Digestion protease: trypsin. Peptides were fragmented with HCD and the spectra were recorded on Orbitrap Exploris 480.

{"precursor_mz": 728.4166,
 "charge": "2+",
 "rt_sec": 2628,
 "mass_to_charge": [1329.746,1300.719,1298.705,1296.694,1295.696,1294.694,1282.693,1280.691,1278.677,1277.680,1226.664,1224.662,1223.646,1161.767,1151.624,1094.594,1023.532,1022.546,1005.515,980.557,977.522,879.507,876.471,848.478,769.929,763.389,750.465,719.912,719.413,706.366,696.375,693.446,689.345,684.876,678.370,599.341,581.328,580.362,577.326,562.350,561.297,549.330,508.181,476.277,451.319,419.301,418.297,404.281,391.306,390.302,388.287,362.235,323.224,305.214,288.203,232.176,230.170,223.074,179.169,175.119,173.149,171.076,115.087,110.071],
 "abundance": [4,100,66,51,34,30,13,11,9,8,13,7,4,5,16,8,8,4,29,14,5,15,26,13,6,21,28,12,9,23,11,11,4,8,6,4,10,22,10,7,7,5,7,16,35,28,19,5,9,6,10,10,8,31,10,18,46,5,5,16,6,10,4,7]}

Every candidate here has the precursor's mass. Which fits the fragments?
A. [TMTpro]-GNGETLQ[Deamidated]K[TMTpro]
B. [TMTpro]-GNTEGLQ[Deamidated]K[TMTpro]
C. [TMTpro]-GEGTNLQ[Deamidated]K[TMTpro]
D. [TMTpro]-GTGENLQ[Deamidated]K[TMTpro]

Choice B, [TMTpro]-GNTEGLQ[Deamidated]K[TMTpro]. b and y ions with a match: 10 for A, 14 for B, 8 for C and 8 for D.

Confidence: very strong, 99%
Labelled peaks:
451.319  y1
580.362  y2
693.446  y3
750.465  y4
879.507  y5
980.557  y6
1094.594  y7
362.235  b1
476.277  b2
577.326  b3
706.366  b4
763.389  b5
876.471  b6
1005.515  b7
562.350  y2-18
689.345  b4-17
549.330  a3
678.370  a4
848.478  a6
977.522  a7
719.413  p-18^2
305.214  cleaved tag
719.912  p-18^2 M+1